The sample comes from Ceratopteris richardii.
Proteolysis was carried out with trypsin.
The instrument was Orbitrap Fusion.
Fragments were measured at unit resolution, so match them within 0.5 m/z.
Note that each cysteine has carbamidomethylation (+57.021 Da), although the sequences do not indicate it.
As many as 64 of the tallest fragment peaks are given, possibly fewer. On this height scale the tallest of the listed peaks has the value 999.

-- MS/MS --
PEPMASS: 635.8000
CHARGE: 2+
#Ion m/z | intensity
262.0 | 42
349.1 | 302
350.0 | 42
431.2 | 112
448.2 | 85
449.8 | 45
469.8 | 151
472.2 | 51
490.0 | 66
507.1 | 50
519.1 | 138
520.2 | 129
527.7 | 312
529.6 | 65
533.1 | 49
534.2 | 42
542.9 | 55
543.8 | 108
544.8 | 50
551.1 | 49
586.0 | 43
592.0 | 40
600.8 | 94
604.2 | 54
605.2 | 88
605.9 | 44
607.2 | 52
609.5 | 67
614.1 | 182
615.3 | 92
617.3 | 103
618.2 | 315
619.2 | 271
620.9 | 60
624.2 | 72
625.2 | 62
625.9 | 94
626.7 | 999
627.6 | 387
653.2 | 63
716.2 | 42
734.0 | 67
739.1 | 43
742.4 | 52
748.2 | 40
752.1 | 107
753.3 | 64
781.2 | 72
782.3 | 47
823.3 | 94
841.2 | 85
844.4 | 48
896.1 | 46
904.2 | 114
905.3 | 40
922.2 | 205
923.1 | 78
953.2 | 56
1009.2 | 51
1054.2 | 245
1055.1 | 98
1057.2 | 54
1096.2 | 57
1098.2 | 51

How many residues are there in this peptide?
It contains 12 residues.

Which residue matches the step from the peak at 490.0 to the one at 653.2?
Delta = 163.2; match: tyrosine (Y) (residue mass 163.1).

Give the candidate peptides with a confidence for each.
#1 SETGDYVAVSSR (prob. 0.99)

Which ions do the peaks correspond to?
{"262.0": "y2", "349.1": "y3", "350.0": "y3 13C", "431.2": "y4-NH3", "448.2": "y4", "490.0": "b5", "519.1": "y5", "527.7": "y10^2", "618.2": "y6", "626.7": "precursor-H2O^2", "653.2": "b6", "734.0": "b7-H2O", "752.1": "b7", "753.3": "b7 13C", "781.2": "y7", "782.3": "y7 13C", "823.3": "b8", "904.2": "b9-H2O", "905.3": "b9-H2O 13C", "922.2": "b9", "923.1": "b9 13C", "953.2": "y9", "1009.2": "b10", "1054.2": "y10", "1055.1": "y10 13C"}

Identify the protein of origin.
Photosystem II stability/assembly factor (KP509_10G037400, A0A8T2U0Z2), residues 261 to 272.